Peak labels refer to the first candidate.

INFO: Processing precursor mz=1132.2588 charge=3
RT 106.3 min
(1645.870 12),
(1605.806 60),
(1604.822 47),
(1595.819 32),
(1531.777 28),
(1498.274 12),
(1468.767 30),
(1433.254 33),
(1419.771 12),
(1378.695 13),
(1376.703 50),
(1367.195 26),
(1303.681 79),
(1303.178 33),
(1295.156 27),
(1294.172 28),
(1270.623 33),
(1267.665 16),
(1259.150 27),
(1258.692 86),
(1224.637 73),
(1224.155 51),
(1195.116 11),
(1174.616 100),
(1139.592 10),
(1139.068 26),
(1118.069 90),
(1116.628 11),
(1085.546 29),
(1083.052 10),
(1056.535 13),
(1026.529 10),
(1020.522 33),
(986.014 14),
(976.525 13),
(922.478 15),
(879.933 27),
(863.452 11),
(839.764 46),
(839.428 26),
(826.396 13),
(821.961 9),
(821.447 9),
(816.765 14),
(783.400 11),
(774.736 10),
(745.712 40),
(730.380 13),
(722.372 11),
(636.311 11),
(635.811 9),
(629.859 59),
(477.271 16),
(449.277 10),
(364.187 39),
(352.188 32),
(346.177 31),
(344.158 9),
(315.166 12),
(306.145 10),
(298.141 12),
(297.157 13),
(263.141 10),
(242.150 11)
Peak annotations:
y3 315.166
b3 364.187
b4 477.271
b9 922.478
b10 1085.546
b21++ 1118.069
b22++ 1174.616
b23++ 1224.155
b24++ 1267.665
b25++ 1303.178
b26++ 1376.703
b27++ 1433.254
b28++ 1468.767
b31++ 1604.822
y3-H2O 297.157
y3-NH3 298.141
b3-H2O 346.177
b15-NH3++ 839.428
b24-NH3++ 1259.150
b25-H2O++ 1294.172
b30-H2O++ 1531.777
b31-H2O++ 1595.819
a4 449.277
int(LAG) 242.150
int(SAF) 306.145
int(AGSQ) 344.158
b25++ 13C 1303.681
Best candidate: LSYLPGPGHYPQVERPAETAALVSAFLAGSQPA (90%)
Chemical formula: C155H236N40O46
Theoretical neutral mass: 3393.7357 Da
Error: +5.5 ppm
Cleavages seen: 14 of 32
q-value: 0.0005
Protein: Hydrolase, alpha/beta fold family (MXAN_0158, Q1DFY2)
Location: 229-261
Protein's organism: Myxococcus xanthus
Order taken from the database: L1-Y3, P5-H9, P11-A21, G29-S30, P32-A33

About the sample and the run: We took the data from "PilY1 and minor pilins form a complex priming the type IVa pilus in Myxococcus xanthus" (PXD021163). Material from Myxococcus xanthus DK 1622 was analysed. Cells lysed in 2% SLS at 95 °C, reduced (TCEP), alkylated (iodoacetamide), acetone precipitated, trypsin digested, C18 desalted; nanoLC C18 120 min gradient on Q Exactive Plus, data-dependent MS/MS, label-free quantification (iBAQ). Sample details: strain: DK1622 derivative. The protease here was trypsin.